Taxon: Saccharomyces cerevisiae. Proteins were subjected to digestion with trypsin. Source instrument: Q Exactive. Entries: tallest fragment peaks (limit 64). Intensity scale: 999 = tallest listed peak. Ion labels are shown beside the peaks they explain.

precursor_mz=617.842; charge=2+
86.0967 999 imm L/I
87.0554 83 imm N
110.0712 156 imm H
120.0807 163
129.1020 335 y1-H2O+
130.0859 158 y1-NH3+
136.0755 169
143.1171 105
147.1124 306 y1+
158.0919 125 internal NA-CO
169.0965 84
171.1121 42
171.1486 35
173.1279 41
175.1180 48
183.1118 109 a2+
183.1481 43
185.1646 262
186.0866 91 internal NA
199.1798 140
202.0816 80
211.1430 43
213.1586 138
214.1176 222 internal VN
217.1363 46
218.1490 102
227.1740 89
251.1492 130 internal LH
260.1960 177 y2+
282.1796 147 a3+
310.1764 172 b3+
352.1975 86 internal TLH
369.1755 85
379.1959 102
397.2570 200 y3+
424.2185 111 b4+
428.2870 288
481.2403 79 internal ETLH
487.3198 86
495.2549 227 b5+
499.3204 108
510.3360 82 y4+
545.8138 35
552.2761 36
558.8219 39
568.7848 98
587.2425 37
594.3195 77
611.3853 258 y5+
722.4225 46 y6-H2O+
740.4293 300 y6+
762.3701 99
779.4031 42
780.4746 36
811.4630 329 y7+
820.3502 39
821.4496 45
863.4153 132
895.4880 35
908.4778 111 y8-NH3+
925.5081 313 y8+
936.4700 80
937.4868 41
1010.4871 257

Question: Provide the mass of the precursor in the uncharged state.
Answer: The value is 1233.669 Da, the product of (m/z − 1.00728) and 2.

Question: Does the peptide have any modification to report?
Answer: Yes. Modification(s): cyclisation to pyroglutamate on the N-terminus.

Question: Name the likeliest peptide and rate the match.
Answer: [Gln->pyro-Glu]-QVVNAETLHLK
Confidence: 99%

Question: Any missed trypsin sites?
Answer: No, none.